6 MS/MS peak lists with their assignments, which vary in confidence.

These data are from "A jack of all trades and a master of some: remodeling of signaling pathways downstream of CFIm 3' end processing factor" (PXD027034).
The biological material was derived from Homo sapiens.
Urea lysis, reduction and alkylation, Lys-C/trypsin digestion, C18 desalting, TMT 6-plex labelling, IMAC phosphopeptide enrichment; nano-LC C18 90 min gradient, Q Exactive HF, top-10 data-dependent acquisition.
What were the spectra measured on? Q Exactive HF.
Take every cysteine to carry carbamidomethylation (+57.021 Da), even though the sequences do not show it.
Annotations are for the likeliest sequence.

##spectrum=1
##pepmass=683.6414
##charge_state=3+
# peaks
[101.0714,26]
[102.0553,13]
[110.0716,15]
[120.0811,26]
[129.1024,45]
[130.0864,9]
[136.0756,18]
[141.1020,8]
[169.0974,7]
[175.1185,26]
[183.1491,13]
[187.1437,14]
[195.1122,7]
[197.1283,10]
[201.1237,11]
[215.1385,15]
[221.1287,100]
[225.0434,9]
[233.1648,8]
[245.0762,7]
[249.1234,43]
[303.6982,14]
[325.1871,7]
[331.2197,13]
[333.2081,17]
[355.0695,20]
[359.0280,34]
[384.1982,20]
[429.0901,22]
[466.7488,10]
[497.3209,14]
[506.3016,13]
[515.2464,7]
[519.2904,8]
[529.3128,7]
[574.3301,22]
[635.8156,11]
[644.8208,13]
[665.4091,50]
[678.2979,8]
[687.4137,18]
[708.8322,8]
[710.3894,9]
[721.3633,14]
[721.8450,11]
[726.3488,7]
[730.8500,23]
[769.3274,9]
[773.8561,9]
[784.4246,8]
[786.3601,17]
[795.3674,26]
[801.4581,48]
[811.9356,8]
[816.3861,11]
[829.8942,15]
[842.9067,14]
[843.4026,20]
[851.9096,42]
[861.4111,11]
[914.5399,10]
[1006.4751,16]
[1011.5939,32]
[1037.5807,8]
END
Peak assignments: -
Call: no confident match

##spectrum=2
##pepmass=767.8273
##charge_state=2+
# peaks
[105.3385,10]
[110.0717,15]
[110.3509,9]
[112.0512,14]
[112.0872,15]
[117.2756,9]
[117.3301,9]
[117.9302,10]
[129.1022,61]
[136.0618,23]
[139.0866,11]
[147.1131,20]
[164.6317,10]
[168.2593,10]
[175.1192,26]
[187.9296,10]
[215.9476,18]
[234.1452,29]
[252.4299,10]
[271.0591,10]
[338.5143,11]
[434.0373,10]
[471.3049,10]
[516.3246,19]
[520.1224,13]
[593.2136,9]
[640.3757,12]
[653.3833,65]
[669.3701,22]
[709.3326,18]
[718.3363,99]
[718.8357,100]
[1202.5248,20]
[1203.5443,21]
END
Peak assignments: -
Call: no confident match

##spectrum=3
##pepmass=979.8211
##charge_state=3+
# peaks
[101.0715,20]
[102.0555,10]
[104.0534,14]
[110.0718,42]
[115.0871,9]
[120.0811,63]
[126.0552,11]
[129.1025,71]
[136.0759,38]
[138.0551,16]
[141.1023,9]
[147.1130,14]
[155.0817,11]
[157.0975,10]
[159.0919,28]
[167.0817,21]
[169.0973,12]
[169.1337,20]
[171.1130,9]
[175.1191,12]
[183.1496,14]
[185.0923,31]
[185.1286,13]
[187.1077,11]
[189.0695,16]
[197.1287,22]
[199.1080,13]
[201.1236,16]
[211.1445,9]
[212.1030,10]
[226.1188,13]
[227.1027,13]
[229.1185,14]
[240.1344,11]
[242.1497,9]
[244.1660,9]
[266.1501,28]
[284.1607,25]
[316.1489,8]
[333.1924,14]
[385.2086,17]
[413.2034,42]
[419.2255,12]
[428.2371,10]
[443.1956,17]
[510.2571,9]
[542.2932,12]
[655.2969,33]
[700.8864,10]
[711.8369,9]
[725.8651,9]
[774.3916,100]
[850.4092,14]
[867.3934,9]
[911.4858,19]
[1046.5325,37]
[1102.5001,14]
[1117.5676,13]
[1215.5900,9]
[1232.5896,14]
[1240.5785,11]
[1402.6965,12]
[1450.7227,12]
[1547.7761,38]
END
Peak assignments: -
Call: not identified

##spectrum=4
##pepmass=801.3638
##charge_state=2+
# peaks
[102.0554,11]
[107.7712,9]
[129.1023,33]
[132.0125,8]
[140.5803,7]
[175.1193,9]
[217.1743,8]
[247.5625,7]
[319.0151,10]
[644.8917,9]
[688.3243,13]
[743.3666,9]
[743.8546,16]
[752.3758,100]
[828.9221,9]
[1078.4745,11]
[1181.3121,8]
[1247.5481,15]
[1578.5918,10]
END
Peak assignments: -
Call: unidentified

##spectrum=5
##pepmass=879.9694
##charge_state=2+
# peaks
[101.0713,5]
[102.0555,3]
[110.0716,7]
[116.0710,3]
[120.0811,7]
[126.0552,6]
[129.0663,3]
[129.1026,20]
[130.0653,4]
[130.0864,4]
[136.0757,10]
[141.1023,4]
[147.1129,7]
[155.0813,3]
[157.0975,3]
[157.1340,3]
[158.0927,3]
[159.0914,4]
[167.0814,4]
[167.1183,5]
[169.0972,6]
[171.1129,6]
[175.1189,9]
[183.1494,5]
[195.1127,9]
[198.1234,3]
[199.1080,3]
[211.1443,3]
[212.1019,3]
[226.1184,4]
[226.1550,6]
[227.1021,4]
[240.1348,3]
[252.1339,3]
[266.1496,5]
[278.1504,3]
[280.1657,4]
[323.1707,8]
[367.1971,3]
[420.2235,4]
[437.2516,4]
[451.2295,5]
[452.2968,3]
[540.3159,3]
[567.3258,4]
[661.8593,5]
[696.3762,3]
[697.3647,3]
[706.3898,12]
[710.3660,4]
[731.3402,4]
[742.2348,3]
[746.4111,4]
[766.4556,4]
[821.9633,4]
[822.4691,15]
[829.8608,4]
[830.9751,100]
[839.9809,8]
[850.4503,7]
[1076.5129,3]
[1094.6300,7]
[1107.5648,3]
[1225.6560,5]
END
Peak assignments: -
Call: unidentified

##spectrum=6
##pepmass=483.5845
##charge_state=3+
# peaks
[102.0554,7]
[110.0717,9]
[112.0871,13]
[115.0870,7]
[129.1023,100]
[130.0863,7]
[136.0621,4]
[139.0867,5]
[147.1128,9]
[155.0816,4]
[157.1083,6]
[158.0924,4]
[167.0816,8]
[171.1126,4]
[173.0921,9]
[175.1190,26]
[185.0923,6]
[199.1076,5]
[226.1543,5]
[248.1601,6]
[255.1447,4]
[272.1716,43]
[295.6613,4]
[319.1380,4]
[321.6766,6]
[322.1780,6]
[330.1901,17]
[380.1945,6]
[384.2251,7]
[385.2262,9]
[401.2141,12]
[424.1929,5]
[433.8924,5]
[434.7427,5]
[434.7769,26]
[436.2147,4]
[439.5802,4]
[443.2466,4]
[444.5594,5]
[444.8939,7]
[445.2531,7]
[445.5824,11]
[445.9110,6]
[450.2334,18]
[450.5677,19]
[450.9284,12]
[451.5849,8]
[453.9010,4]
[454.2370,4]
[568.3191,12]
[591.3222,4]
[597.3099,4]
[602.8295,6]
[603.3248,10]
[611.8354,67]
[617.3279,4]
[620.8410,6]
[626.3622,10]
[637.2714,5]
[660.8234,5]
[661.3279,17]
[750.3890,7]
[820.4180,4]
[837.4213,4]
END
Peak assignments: -
Call: unassigned